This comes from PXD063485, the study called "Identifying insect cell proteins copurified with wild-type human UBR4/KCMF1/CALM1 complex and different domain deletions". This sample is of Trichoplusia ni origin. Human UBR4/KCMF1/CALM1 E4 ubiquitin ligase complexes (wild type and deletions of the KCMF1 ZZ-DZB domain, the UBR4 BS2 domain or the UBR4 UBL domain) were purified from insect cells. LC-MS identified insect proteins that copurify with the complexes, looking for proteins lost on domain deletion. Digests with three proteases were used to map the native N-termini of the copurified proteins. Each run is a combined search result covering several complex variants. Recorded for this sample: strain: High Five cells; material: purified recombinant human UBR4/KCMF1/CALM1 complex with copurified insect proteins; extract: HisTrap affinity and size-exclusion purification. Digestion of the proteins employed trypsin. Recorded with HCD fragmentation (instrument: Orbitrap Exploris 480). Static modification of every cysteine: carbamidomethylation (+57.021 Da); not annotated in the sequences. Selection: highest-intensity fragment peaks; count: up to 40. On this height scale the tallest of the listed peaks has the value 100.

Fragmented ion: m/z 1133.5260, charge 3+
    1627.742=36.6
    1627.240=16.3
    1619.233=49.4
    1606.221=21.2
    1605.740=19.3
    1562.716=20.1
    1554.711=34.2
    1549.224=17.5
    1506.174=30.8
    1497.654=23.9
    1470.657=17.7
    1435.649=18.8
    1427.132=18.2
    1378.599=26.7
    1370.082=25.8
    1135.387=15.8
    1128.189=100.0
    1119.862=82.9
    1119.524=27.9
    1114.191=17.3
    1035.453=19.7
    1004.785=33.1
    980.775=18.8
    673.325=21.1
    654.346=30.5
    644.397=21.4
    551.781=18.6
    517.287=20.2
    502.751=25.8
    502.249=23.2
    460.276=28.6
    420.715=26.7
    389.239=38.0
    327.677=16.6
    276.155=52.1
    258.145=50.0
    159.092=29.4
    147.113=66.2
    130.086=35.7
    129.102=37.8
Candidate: not identified